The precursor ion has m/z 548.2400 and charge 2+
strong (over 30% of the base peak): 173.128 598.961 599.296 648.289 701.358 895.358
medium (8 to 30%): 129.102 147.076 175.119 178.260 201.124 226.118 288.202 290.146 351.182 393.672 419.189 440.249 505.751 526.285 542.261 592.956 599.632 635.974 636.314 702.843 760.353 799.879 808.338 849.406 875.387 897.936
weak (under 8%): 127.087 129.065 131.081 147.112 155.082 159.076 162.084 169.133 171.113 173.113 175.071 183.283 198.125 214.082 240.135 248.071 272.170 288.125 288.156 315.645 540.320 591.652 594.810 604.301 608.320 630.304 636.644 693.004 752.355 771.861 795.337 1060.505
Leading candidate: SLSC[Carbamidomethyl]TQEDR (confidence 99%)
PTMs: carbamidomethylation on C4
Molecular formula: C41H70N14O19S
Calculated monoisotopic mass: 1094.4662 Da
Precursor mass error: -0.7 ppm
Share of listed intensity explained: 29%
Protein: Sodium/hydrogen exchanger 7 (Slc9a7, Q8BLV3)
Precursor neutral mass: 1094.465 Da
Residues whose order the peaks leave open: S1-L2, C4-Q6
Peaks accounted for: [(175.119, "y1"), (290.146, "y2"), (419.189, "y3"), (895.358, "y7"), (201.124, "b2"), (288.156, "b3"), (315.645, "y5-H2O^2"), (173.128, "a2")]

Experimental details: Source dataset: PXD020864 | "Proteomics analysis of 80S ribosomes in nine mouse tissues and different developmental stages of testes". The specimen is from Mus musculus. The sample: material: brain; time: adult; extract: 80S ribosome (monosome) proteins. Digested with trypsin. Fragmentation: HCD; instrument: Orbitrap Fusion Lumos.